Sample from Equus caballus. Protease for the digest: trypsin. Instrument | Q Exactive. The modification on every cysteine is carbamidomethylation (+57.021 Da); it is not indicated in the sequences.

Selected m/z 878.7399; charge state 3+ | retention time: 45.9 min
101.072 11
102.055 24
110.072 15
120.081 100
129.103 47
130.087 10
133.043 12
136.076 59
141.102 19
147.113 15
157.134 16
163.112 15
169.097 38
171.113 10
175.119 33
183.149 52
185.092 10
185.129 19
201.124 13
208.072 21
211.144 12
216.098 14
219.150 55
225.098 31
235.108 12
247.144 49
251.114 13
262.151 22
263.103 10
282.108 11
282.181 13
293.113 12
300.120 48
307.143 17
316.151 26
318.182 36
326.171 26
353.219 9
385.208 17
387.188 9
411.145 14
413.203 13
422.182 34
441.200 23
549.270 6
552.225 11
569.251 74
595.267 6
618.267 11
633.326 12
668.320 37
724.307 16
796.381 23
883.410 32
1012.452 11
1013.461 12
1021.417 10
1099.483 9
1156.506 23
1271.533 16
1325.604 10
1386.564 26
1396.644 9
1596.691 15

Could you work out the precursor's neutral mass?
2633.198 Da, which is the difference m/z − 1.00728 multiplied by 3.

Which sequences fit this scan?
FVAISDLYEPIDDGSESQVFCSR 99%

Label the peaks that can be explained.
mz,ion
101.072,imm(Q)
102.055,imm(E)
120.081,imm(F)
133.043,imm(C(cam))
136.076,imm(Y)
157.134,int AI-CO
171.113,int VA
175.119,y1
183.149,int PI-CO
185.129,int AI
201.124,int IS
211.144,int PI
216.098,int SQ
219.150,a2
247.144,b2
262.151,y2
293.113,int YE
316.151,int ISD
318.182,b3
326.171,int PID
387.188,int AISD
422.182,y3
441.200,int PIDD
552.225,y4-NH3
569.251,y4
633.326,b6
668.320,y5
796.381,y6
883.410,y7
1012.452,y8
1013.461,y8 M+1
1099.483,y9
1156.506,y10
1271.533,y11
1386.564,y12
1596.691,y14

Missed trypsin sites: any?
Missed sites: 0.

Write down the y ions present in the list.
y1, y2, y3, y4, y5, y6, y7, y8, y9, y10, y11, y12 and y14.

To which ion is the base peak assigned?
It is imm(F) at m/z 120.081: the immonium ion of phenylalanine.